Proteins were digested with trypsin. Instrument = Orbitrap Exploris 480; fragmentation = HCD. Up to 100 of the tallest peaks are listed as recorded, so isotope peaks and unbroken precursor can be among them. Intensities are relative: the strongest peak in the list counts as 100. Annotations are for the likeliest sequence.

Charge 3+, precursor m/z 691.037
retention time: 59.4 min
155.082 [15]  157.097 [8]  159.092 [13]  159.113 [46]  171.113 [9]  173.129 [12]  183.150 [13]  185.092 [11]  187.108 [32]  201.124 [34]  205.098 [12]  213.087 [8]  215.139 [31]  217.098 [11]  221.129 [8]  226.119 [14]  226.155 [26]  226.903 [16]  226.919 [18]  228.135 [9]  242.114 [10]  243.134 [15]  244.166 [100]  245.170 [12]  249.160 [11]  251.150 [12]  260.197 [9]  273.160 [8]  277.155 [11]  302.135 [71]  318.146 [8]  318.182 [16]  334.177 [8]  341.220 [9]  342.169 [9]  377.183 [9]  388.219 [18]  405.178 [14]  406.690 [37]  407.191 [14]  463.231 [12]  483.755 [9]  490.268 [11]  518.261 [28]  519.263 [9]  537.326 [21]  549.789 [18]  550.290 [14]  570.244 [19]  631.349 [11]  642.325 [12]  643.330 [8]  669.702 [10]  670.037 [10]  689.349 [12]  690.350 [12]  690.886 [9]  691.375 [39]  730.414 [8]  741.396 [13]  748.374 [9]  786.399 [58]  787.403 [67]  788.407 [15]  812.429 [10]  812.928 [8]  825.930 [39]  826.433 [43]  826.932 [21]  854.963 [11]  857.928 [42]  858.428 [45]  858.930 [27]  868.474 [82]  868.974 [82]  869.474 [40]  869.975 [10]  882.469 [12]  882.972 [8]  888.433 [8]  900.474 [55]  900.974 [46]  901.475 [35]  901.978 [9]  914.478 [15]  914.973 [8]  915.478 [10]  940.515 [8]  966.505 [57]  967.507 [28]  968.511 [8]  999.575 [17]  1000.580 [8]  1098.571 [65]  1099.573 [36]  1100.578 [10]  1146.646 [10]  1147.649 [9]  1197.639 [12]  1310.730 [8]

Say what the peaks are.
| m/z | ion |
|---|---|
| 244.166 | y2 +PK |
| 999.575 | y8 |
| 1146.646 | y9 +F |
| 217.098 | b3^2+ +M[Oxidation]RE |
| 570.244 | b4 +H |
| 342.169 | b5^2+ +L |
| 406.690 | b6^2+ +E |
| 463.231 | b7^2+ +L |
| 857.928 | b13^2+ |
| 914.478 | b14^2+ +I |
| 226.155 | y2-H2O |
| 748.374 | b6-CH4SO |
| 669.702 | p-CH4SO^3+ |
| 159.092 | imm W |
| 245.170 | y2 13C |
| 407.191 | b6^2+ 13C |
| 670.037 | p-CH4SO^3+ 13C |
| 858.428 | b13^2+ 13C |
| 858.930 | b13^2+ 13C2 |
| 914.973 | b14^2+ 13C |
| 915.478 | b14^2+ 13C2 |
| 1000.580 | y8 13C |
| 1147.649 | y9 13C |

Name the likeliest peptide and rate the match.
M[Oxidation]REHLELFWSRVNIPK [very strong, 99%]

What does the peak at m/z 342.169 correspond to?
The peak at m/z 342.169 belongs to b5^2+, i.e. the first 5 residues (MREHL), charge 2+.

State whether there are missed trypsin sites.
After R2 and R11; 2 in total.